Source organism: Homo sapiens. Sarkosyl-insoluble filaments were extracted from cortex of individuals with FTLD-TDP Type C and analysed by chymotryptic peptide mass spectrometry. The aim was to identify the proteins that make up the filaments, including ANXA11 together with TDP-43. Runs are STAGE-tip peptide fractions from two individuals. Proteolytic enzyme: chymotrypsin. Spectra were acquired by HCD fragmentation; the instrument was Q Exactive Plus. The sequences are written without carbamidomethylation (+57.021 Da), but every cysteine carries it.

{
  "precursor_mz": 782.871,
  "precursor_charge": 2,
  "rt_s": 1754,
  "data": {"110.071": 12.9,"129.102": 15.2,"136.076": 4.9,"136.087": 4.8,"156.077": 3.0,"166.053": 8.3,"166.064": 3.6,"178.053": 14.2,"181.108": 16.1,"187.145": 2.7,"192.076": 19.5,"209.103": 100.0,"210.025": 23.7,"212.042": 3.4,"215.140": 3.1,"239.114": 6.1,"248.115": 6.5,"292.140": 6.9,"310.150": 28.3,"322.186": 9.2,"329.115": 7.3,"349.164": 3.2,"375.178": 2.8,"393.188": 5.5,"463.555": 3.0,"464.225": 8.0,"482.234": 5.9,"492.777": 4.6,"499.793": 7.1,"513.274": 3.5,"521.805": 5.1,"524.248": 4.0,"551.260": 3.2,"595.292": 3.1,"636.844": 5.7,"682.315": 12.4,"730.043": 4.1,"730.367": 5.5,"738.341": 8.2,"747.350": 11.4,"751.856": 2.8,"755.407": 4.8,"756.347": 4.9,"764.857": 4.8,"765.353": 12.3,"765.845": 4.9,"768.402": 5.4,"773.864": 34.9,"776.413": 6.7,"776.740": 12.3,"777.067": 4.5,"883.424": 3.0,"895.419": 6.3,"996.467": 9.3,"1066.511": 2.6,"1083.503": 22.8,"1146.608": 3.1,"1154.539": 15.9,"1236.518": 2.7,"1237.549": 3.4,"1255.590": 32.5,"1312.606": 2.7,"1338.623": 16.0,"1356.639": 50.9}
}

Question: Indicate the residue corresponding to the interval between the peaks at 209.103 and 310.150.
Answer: A residue mass of 101.048, that of threonine (T), matches the observed gap of 101.047.

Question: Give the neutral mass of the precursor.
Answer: Applying (m/z − 1.00728) × 2 yields 1563.727 Da.

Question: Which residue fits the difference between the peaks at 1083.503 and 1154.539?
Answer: It works out to 71.036, which fits alanine (A) (residue mass 71.037).

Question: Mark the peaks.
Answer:
y2: 322.186
y4: 524.248
y6: 682.315
y8: 895.419
y9: 996.467
y10: 1083.503
y11: 1154.539
y12: 1255.590
y13: 1356.639
y14++: 747.350
b2: 209.103
b3: 310.150
b5: 482.234
b9: 883.424
y13-H2O: 1338.623
y14-H2O++: 738.341
b3-H2O: 292.140
b4-H2O: 393.188
b5-H2O: 464.225
b6-H2O: 551.260
a2: 181.108
p-H2O++: 773.864
internal HT: 239.114
immonium H: 110.071

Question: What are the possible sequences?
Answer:
  AHTTASTNVSASDRF: very strong

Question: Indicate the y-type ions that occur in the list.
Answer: y2, y4, y6, y8, y9, y10, y11, y12, y13 and y14.

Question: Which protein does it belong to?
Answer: Protein unc-13 homolog A (UNC13A, Q9UPW8), residues 909 to 923 (shared; other genes: 1).

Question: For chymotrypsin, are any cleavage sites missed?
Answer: Count: 0.